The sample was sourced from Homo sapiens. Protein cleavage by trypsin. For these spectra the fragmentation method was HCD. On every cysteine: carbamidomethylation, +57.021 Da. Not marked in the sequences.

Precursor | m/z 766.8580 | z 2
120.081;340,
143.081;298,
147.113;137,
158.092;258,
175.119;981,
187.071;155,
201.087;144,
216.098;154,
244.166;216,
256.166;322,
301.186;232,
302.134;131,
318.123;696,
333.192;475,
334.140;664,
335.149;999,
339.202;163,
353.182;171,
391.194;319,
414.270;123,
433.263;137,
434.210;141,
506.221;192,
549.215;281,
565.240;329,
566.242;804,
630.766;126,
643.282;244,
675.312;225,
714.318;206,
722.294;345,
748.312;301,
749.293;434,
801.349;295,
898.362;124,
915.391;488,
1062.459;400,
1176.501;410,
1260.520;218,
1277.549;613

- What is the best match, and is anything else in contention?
  (carb)-VITNFNSAHDTDR (almost certain, 99%)

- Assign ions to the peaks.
  y1 175.119, y3 391.194, y4 506.221, y5 643.282, y6 714.318, y7 801.349, y8 915.391, y9 1062.459, y10 1176.501, y11 1277.549, b1 143.081, b2 256.166, y1-NH3 158.092, y8-NH3 898.362, y11-NH3 1260.520, y11-NH3++ 630.766, b3-H2O 339.202, internal TN 216.098, imm(F) 120.081

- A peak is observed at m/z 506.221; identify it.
  Identity of m/z 506.221: y4 - the last 4 residues (DTDR), charge 1+.

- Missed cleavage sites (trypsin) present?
  It has none.